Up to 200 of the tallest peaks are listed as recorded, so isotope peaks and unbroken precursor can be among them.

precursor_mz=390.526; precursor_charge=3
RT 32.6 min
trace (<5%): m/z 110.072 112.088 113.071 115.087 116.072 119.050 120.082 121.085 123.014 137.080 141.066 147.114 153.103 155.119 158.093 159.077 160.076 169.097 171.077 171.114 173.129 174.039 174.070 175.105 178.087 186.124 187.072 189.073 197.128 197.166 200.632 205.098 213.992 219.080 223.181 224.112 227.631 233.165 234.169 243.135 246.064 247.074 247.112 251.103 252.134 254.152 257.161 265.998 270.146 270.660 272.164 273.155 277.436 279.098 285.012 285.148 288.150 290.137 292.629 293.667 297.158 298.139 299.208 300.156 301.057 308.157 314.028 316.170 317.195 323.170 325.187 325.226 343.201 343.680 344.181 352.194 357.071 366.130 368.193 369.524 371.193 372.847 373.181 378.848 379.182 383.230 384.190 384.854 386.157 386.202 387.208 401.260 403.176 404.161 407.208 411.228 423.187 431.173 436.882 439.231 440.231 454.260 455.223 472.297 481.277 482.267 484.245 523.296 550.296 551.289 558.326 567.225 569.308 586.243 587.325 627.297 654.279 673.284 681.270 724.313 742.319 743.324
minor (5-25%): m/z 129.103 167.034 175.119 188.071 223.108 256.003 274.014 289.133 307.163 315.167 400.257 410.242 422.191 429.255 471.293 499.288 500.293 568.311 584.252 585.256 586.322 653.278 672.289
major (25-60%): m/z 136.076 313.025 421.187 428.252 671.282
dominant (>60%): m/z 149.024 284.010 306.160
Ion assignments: 175.12 y1 +R; 306.16 y2 +M; 421.19 y3 +D; 584.25 y4 +Y; 292.63 y4^2; 671.28 y5 +S; 742.32 y6 +A; 186.12 b2 +KG; 315.17 b3 +E; 428.25 b4 +L; 499.29 b5 +A; 586.32 b6 +S; 293.67 b6^2; 158.09 y1-NH3; 288.15 y2-H2O; 289.13 y2-NH3; 403.18 y3-H2O; 404.16 y3-NH3; 567.23 y4-NH3; 653.28 y5-H2O; 724.31 y6-H2O; 169.10 b2-NH3; 297.16 b3-H2O; 298.14 b3-NH3; 410.24 b4-H2O; 411.23 b4-NH3; 481.28 b5-H2O; 482.27 b5-NH3; 568.31 b6-H2O; 285.15 b6-NH3^2; 400.26 a4; 471.29 a5; 558.33 a6; 384.85 parent-NH3^3; 141.07 internal AS-H2O; 159.08 internal AS; 187.07 internal GE; 219.08 internal DM-CO; 223.11 internal SY-CO; 243.14 internal EL; 247.07 internal DM; 251.10 internal SY; 254.15 internal LAS-H2O; 272.16 internal LAS; 279.10 internal YD; 300.16 internal GEL; 366.13 internal SYD; 371.19 internal GELA; 112.09 Imm-R-NH3; 136.08 Imm-Y; 137.08 Imm-Y iso1; 224.11 internal SY-CO iso1; 290.14 y2-NH3 iso1; 307.16 y2 iso1; 316.17 b3 iso1; 401.26 a4 iso1; 422.19 y3 iso1; 429.26 b4 iso1; 472.30 a5 iso1; 500.29 b5 iso1; 585.26 y4 iso1; 587.33 b6 iso1; 654.28 y5-H2O iso1; 672.29 y5 iso1; 743.32 y6 iso1
Top hit: KGELASYDMR 0.99
Monoisotopic mass: 1168.5547 Da
Intensity explained: 64%
Bonds covered: 8 of 9
Measured neutral mass: 1168.556 Da
Stretches of unproven order: K1-G2

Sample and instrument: Sample origin: Homo sapiens. The fragmentation method was HCD.